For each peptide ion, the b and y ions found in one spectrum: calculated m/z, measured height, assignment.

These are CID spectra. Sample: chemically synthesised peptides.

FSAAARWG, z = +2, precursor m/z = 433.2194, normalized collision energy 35
235.108 = 43% (b2)
245.132 = 4% (y4^2)
262.119 = 6% (y2)
306.145 = 8% (b3)
316.169 = 8% (y6^2)
359.685 = 5% (y7^2)
377.182 = 16% (b4)
395.703 = 11% (b7^2)
418.220 = 13% (y3)
448.219 = 3% (b5)
489.257 = 45% (y4)
560.294 = 43% (y5)
604.320 = 10% (b6)
631.331 = 100% (y6)
718.363 = 14% (y7)

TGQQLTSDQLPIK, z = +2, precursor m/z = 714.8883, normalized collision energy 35
260.197 = 2% (y2)
287.135 = 7% (b3)
357.250 = 59% (y3)
400.729 = 2% (y7^2)
415.194 = 10% (b4)
470.334 = 17% (y4)
528.278 = 26% (b5)
571.824 = 2% (y10^2)
598.392 = 14% (y5)
629.325 = 10% (b6)
635.854 = 10% (y11^2)
664.364 = 2% (y12^2)
800.451 = 46% (y7)
831.384 = 7% (b8)
901.499 = 100% (y8)
959.443 = 9% (b9)
1014.583 = 37% (y9)
1072.527 = 47% (b10)
1142.642 = 20% (y10)
1282.664 = 9% (b12)

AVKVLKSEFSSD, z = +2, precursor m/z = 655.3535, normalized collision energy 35
221.077 = 7% (y2)
299.208 = 4% (b3)
308.109 = 10% (y3)
363.747 = 4% (b7^2)
398.276 = 18% (b4)
400.177 = 1% (y7^2)
428.269 = 4% (b8^2)
455.177 = 15% (y4)
456.719 = 4% (y8^2)
501.803 = 12% (b9^2)
506.253 = 3% (y9^2)
511.360 = 57% (b5)
545.319 = 30% (b10^2)
570.301 = 78% (y10^2)
584.220 = 15% (y5)
588.835 = 37% (b11^2)
619.835 = 19% (y11^2)
639.455 = 36% (b6)
671.252 = 15% (y6)
726.487 = 15% (b7)
799.347 = 64% (y7)
855.530 = 33% (b8)
912.431 = 100% (y8)
1002.598 = 39% (b9)
1011.499 = 3% (y9)
1089.630 = 15% (b10)
1139.594 = 16% (y10)
1176.662 = 3% (b11)

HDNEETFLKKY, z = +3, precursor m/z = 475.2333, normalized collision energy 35
182.081 = 13% (y1)
253.093 = 16% (b2)
276.181 = 7% (y4^2)
310.176 = 22% (y2)
313.114 = 3% (b5^2)
349.715 = 34% (y5^2)
363.638 = 15% (b6^2)
367.136 = 7% (b3)
400.239 = 100% (y6^2)
437.172 = 1% (b7^2)
438.271 = 27% (y3)
464.761 = 11% (y7^2)
496.179 = 52% (b4)
529.282 = 3% (y8^2)
551.355 = 47% (y4)
557.762 = 3% (b9^2)
586.303 = 16% (y9^2)
621.809 = 48% (b10^2)
625.221 = 74% (b5)
643.817 = 67% (y10^2)
698.424 = 32% (y5)
726.269 = 21% (b6)
799.471 = 20% (y6)
873.337 = 13% (b7)
928.514 = 2% (y7)
986.421 = 16% (b8)
1114.516 = 7% (b9)

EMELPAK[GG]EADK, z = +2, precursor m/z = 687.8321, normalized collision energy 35
261.090 = 2% (b2)
262.140 = 2% (y2)
333.177 = 2% (y3)
390.133 = 9% (b3)
436.727 = 18% (y7^2)
457.226 = 6% (b7^2)
462.219 = 5% (y4)
493.269 = 9% (y8^2)
503.217 = 4% (b4)
557.791 = 5% (y9^2)
623.311 = 4% (y10^2)
704.357 = 4% (y5)
775.394 = 4% (y6)
872.447 = 100% (y7)
913.445 = 1% (b7)
985.531 = 12% (y8)
1113.525 = 1% (b9)
1114.574 = 5% (y9)
1228.551 = 1% (b10)

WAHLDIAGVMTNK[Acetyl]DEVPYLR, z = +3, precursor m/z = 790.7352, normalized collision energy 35
288.203 = 1% (y2)
451.266 = 2% (y3)
482.256 = 3% (b9^2)
531.285 = 4% (y8^2)
548.319 = 100% (y4)
588.306 = 3% (y9^2)
598.300 = 1% (b11^2)
623.294 = 1% (b5)
638.830 = 7% (y10^2)
647.388 = 12% (y5)
655.322 = 1% (b12^2)
704.350 = 9% (y11^2)
736.378 = 4% (b6)
740.374 = 16% (b13^2)
753.885 = 2% (y12^2)
776.430 = 9% (y6)
782.395 = 7% (y13^2)
797.888 = 2% (b14^2)
807.415 = 4% (b7)
817.914 = 2% (y14^2)
862.409 = 19% (b15^2)
864.436 = 4% (b8)
874.456 = 1% (y15^2)
891.457 = 18% (y7)
911.943 = 82% (b16^2)
960.470 = 1% (b17^2)
963.505 = 13% (b9)
1042.001 = 3% (b18^2)
1057.041 = 3% (y18^2)
1061.563 = 7% (y8)
1094.545 = 7% (b10)
1098.543 = 16% (b19^2)
1175.605 = 3% (y9)
1195.593 = 2% (b11)
1276.653 = 3% (y10)
1309.636 = 1% (b12)
1407.694 = 1% (y11)

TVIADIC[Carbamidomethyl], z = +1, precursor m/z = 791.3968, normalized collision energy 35
292.133 = 7% (y2)
314.207 = 4% (b3)
385.245 = 9% (b4)
407.159 = 7% (y3)
478.197 = 17% (y4)
500.271 = 48% (b5)
591.281 = 30% (y5)
613.356 = 100% (b6)